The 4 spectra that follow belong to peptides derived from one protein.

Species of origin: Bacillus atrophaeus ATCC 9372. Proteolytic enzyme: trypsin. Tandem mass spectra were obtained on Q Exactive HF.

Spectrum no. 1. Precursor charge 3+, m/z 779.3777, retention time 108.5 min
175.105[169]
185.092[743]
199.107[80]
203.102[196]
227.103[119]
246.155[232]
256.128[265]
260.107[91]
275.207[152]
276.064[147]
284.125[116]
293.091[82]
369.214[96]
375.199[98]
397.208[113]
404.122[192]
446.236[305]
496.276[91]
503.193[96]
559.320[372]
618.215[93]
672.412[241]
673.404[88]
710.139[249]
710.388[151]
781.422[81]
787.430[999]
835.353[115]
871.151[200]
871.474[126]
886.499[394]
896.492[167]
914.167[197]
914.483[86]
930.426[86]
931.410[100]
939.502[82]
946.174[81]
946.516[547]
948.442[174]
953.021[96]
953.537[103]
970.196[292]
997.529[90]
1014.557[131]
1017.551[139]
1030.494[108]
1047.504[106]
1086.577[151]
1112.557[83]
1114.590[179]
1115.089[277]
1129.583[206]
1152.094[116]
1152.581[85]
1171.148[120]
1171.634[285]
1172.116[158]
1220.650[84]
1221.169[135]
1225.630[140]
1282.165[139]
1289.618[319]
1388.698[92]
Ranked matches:
- FEGGTQTNIVC[Carbamidomethyl]DQVDILAEAR, very high
Annotated peaks: 787.430 y7 | 886.499 y8 | 559.320 y5 | 1289.618 y11 | 446.236 y4 | 246.155 y2 | 1129.583 y10 | 404.122 internal-C[Carbamidomethyl]DQ | 948.442 b9 | 1014.557 y9 | 835.353 b8 | 1047.504 b10 | 931.410 b9-NH3 | 375.199 y3 | 503.193 internal-VC[Carbamidomethyl]DQ | 997.529 y9-NH3 | 930.426 b9-H2O | 1112.557 y10-NH3

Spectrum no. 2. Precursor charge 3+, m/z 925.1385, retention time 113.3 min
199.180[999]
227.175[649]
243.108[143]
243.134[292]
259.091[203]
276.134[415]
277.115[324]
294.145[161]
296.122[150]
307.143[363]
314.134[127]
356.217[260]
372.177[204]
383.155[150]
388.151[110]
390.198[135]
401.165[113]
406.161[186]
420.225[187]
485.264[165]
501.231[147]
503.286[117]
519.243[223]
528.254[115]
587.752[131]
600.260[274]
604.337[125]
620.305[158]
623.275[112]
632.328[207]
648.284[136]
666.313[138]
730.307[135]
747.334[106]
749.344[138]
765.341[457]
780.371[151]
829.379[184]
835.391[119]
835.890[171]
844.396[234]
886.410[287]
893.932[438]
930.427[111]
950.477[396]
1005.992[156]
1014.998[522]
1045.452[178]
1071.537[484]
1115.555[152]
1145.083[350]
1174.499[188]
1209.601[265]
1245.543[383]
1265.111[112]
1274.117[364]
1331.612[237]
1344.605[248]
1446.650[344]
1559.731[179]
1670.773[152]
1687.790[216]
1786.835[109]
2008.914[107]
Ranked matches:
- LLEEFLELVQIDSETKHEAEIC[Carbamidomethyl]K, very high
Annotated peaks: 199.180 a2 | 227.175 b2 | 1014.998 y17²⁺ | 1071.537 y18²⁺ | 893.932 y15²⁺ | 950.477 y16²⁺ | 1274.117 y21²⁺ | 307.143 y2 | 1145.083 y19²⁺ | 1446.650 y12 | 243.134 internal-LE | 886.410 y7 | 1209.601 y20²⁺ | 356.217 b3 | 1331.612 y11 | 844.396 y14²⁺ | 519.243 internal-LEEF | 1687.790 y14 | 632.328 b5 | 372.177 internal-LEE | 259.091 internal-EE | 420.225 y3 | 406.161 internal-EEF | 1559.731 y13 | 835.890 y14-NH3²⁺ | 485.264 b4 | 620.305 y5 | 1005.992 y17-H2O²⁺ | 1115.555 y9 | 1670.773 y14-NH3 | 780.371 y13²⁺ | 749.344 y6 | 666.313 y11²⁺ | 604.337 a5 | 835.391 y14-H2O²⁺ | 503.286 internal-FLEL | 1265.111 y21-H2O²⁺ | 388.151 internal-EEF-H2O | 1786.835 y15
Another precursor seems to contribute: YQHVSDVTDEAVNQFFQPSESAQF, charge 3, m/z 925.09; its peaks: 294.145 y2 | 528.254 b4 | 765.341 y7 | 829.379 b7 | 930.427 b8 | 1045.452 b9 | 1174.499 b10 | 1245.543 b11 | 1344.605 b12

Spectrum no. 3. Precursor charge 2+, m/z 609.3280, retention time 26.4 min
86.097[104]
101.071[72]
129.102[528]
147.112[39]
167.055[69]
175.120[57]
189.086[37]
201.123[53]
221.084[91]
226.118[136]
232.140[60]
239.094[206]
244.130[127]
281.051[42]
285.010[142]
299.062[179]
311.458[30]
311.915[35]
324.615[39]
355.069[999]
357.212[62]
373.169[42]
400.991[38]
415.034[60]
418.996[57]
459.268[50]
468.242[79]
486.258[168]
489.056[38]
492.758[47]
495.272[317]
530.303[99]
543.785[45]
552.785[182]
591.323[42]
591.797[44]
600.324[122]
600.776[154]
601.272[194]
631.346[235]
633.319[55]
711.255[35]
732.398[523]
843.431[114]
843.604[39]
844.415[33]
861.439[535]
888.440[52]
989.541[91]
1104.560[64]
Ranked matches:
- IDKETTANIGR, very high
Annotated peaks: 861.439 y8 | 732.398 y7 | 495.272 y9²⁺ | 631.346 y6 | 552.785 y10²⁺ | 486.258 b4 | 244.130 internal-DK | 600.324 parent-H2O²⁺ | 843.431 y8-H2O | 86.097 immonium L/I | 530.303 y5 | 989.541 y9 | 468.242 b4-H2O | 1104.560 y10 | 357.212 b3 | 232.140 y2 | 175.120 y1 | 201.123 a2 | 459.268 y4 | 543.785 y10-H2O²⁺ | 373.169 internal-DKE | 844.415 y8-NH3

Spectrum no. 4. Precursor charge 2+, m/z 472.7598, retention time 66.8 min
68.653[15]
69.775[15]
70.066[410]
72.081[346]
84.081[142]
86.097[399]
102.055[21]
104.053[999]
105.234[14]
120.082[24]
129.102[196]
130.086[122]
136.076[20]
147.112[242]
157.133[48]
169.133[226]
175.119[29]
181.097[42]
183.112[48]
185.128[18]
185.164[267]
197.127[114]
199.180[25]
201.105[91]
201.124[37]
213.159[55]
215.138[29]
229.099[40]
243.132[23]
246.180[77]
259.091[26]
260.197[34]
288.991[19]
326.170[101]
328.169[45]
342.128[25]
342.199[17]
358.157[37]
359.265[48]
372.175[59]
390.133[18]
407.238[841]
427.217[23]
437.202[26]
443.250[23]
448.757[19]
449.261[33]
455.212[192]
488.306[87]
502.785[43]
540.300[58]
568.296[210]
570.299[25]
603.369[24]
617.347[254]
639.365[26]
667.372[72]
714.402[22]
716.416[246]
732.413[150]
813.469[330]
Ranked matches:
- MPVEELVK, very high
Annotated peaks: 104.053 immonium M | 407.238 y7²⁺ | 70.066 immonium P | 86.097 immonium L/I | 72.081 immonium V | 813.469 y7 | 185.164 internal-LV-CO | 617.347 y5 | 716.416 y6 | 147.112 y1 | 169.133 internal-PV-CO | 568.296 internal-PVEEL | 129.102 y1-H2O | 455.212 internal-PVEE | 84.081 immonium K-NH3 | 130.086 y1-NH3 | 197.127 internal-PV | 326.170 internal-PVE | 201.105 a2 | 488.306 y4 | 246.180 y2 | 372.175 internal-EEL | 213.159 internal-LV | 359.265 y3 | 328.169 b3 | 229.099 b2 | 358.157 internal-VEE | 215.138 internal-EL-CO | 259.091 internal-EE | 243.132 internal-EL | 102.055 immonium E | 342.199 internal-ELV

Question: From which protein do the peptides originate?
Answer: Deacylase (BATR1942_10265, A0ABM5LYL4).

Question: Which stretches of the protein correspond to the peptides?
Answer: LLEEFLELVQIDSETKHEAEICK (7-29), IDKETTANIGR (218-228), FEGGTQTNIVCDQVDILAEAR (229-249), MPVEELVK (350-357).

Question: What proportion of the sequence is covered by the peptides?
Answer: Coverage 17% (63/371 residues).